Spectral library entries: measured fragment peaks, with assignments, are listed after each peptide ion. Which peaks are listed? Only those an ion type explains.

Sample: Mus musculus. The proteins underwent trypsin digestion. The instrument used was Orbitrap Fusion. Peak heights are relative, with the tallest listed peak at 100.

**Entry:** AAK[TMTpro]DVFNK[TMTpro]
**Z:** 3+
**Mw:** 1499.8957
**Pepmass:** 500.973
peak_mz	Intensity	ion
115.087	36	a2
120.081	82	imm F
143.082	33	b2
187.108	32	internal DV-CO
215.103	9	internal DV
288.196	5	b3++
305.215	74	cleaved tag
345.710	9	b4++
451.321	57	y1
476.352	3	internal AK[TMTpro]-CO
504.348	20	internal AK[TMTpro]
547.391	4	a3
548.338	96	y2-NH3
565.364	100	y2
575.385	29	b3
619.375	53	internal AK[TMTpro]D
647.407	16	internal K[TMTpro]DV
672.402	4	b4-H2O
690.412	84	b4
695.407	7	y3-NH3
712.433	55	y3
718.441	4	internal AK[TMTpro]DV
761.485	6	a5
789.482	5	b5
811.503	4	y4
Confidence in the match: 0.99

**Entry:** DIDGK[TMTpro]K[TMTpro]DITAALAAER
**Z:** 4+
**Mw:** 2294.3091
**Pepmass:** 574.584
peak_mz	Intensity	ion
145.098	7	internal TA-CO
157.134	4	internal AL-CO
173.093	8	internal TA
175.120	23	y1
185.129	4	internal AL
201.124	100	a2
229.119	15	b2
244.130	7	internal TAA
256.166	5	internal AAL
287.136	6	y2-NH3
305.216	34	cleaved tag
344.146	4	b3
358.174	5	y3-NH3
375.200	9	y3
429.211	3	y4-NH3
446.237	26	y4
490.333	4	internal GK[TMTpro]
548.338	12	internal K[TMTpro]D
559.322	20	y5
605.360	15	internal DGK[TMTpro]
630.359	28	y6
633.392	11	b6++
690.905	21	b7++
701.396	32	y7
731.933	5	y11++
802.444	52	y8
915.529	12	y9
1030.555	9	y10
Confidence in the match: 0.99

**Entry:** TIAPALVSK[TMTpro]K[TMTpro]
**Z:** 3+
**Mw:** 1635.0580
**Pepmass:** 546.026
peak_mz	Intensity	ion
141.103	33	internal AP-CO
169.098	56	internal AP
187.145	100	a2
215.140	41	b2
240.135	15	internal APA
268.167	3	b3-H2O
282.182	31	internal IAP
286.177	7	b3
305.215	8	cleaved tag
381.250	5	internal PALV
442.317	11	y2++
451.322	22	y1
485.833	65	y3++
535.367	55	y4++
591.910	25	y5++
627.428	24	y6++
675.955	13	y7++
711.473	3	y8++
970.658	7	y3
Confidence in the match: 0.99